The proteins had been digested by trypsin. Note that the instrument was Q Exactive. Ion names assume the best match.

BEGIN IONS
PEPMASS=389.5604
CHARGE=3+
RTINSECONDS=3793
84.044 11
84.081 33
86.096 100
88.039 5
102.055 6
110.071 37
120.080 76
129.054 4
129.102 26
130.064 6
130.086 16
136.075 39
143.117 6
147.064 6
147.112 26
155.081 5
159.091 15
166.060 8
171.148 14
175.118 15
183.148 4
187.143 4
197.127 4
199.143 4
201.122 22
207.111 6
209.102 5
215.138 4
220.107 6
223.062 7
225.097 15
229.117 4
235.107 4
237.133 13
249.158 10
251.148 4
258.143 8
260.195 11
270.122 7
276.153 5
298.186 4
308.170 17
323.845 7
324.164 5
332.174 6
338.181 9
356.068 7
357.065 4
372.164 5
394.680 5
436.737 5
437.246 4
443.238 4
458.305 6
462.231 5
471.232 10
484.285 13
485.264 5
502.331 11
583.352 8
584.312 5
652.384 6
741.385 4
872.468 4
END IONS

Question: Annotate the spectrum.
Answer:
147.112 → y1 +K
260.195 → y2 +L
484.285 → y4 +SH
583.352 → y5 +V
237.133 → b2 +VH
308.170 → b3 +A
471.232 → b4 +Y
584.312 → b5 +I
129.102 → y1-18
130.086 → y1-17
443.238 → a4
324.164 → internal-VSH
338.181 → internal-SHL
372.164 → internal-HAY
437.246 → internal-IVSH
84.081 → Imm-K-17
86.096 → Imm-L/I
110.071 → Imm-H
136.075 → Imm-Y

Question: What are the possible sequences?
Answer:
* VHAYIVSHLK (prob. 0.99)

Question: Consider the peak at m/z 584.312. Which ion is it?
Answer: The ion b5 gives the peak at m/z 584.312; it corresponds to the first 5 residues (VHAYI), charge 1+.

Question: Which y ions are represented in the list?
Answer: y1, y2, y4 and y5.